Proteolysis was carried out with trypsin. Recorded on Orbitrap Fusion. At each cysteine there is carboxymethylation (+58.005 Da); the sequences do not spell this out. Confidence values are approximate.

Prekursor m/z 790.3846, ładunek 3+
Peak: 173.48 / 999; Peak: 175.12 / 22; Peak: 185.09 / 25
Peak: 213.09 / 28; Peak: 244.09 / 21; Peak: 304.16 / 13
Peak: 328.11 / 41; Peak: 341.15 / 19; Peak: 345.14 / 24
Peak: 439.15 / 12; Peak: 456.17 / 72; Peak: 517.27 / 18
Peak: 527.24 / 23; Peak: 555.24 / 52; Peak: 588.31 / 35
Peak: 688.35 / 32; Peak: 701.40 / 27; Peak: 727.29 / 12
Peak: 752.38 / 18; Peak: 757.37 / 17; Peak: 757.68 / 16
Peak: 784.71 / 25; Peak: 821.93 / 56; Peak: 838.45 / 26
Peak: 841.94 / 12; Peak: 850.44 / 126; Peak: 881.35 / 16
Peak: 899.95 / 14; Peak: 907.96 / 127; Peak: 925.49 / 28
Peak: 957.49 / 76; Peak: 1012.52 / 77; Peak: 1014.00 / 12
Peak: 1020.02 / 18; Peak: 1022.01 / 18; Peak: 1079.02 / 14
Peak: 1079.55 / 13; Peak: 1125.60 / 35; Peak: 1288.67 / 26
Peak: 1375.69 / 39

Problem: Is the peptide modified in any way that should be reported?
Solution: The answer is no.

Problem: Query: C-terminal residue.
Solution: Residue: arginine (R).

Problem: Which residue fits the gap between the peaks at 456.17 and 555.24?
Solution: The residue matching the gap of 99.07 is valine (V), residue mass 99.07.

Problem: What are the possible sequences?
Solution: DPDQVDGPGLSYLSSHIANVER (prob. 0.99)

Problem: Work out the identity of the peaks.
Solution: 907.96: y17++, 850.44: y16++, 1012.52: y9, 957.49: y18++, 456.17: b4, 821.93: y15++, 555.24: b5, 328.11: b3, 1375.69: y12, 588.31: y5, 1125.60: y10, 688.35: y12++, 213.09: b2, 925.49: y8, 701.40: y6, 838.45: y7, 1288.67: y11, 185.09: a2, 784.71: p-NH3+++, 527.24: a5, 175.12: y1, 244.09: internal DQ, 341.15: internal PDQ, 517.27: y4, 1079.02: y20++, 304.16: y2, 439.15: b4-NH3, 727.29: b7, 841.94: y16-NH3++